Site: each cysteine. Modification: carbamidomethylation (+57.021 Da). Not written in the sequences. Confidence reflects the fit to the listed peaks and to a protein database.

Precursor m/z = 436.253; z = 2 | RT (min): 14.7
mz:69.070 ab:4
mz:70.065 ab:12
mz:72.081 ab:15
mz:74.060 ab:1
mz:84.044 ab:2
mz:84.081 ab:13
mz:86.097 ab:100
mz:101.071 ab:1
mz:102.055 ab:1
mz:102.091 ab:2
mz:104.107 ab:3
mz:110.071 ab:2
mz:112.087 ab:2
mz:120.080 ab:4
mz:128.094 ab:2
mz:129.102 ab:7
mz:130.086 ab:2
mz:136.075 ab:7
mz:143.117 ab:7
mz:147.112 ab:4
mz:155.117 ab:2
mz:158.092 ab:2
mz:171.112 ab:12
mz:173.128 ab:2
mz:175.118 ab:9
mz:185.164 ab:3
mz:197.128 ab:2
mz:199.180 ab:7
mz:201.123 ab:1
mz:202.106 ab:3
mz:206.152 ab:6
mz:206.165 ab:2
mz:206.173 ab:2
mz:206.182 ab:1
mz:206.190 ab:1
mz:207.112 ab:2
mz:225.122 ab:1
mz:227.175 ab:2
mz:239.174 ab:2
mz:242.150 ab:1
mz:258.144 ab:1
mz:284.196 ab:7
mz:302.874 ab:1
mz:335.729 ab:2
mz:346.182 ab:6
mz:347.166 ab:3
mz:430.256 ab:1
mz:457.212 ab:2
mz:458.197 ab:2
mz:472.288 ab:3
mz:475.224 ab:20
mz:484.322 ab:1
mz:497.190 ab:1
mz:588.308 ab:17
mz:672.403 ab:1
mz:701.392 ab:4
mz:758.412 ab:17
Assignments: L/I immonium at 86.097 | y(4) at 475.224 | y(5) at 588.308 | V immonium at 72.081 | b(2) at 171.112 | y(1) at 175.118 | a(2) at 143.117 | int(II-CO) at 199.180 | b(3) at 284.196 | y(3) at 346.182 | y(6) at 701.392 | y(4)-NH3 at 458.197 | E-H2O immonium at 84.044 | y(4)-H2O at 457.212 | y(1)-NH3 at 158.092 | R-NH3 immonium at 112.087 | int(II) at 227.175 | E immonium at 102.055
Matches:
#1 AVIIEGNR - 99%
Modified residues: none
Share of listed intensity explained: 63%
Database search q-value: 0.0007
Measured neutral mass: 870.491 Da

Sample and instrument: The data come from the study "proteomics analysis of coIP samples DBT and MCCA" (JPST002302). In terms of species, the sample is from Mus musculus. Experimental condition: treatment: anti-DBT antibody pull-down. The protease used was trypsin. Instrument: Q Exactive, HCD.